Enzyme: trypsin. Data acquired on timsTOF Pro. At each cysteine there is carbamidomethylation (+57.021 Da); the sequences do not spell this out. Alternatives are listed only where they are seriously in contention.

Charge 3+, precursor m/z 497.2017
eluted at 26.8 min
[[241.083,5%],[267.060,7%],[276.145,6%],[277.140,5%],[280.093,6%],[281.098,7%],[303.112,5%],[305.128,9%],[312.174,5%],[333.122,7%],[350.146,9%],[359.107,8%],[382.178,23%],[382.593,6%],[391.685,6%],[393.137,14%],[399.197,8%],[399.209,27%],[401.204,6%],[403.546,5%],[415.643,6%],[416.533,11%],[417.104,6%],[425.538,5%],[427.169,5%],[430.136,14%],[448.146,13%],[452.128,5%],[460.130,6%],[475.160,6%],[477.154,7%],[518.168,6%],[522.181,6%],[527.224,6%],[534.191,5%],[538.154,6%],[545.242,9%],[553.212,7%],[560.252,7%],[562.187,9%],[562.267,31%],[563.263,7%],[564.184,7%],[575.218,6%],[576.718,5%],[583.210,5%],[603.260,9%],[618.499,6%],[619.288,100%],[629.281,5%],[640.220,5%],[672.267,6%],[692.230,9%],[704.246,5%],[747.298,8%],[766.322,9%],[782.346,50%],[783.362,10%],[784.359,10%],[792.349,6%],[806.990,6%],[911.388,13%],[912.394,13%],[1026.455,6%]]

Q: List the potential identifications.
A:
  WYDNEYGYSHR	near certain

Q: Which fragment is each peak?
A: 312.17 = y2, 350.15 = b2, 382.18 = y3-NH3, 393.14 = internal YDN, 399.21 = y3, 522.18 = internal YDNE, 545.24 = y4-NH3, 562.19 = b4-NH3, 562.27 = y4, 619.29 = y5, 782.35 = y6, 911.39 = y7, 912.39 = y7 isotope

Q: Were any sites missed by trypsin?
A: Missed sites: 0.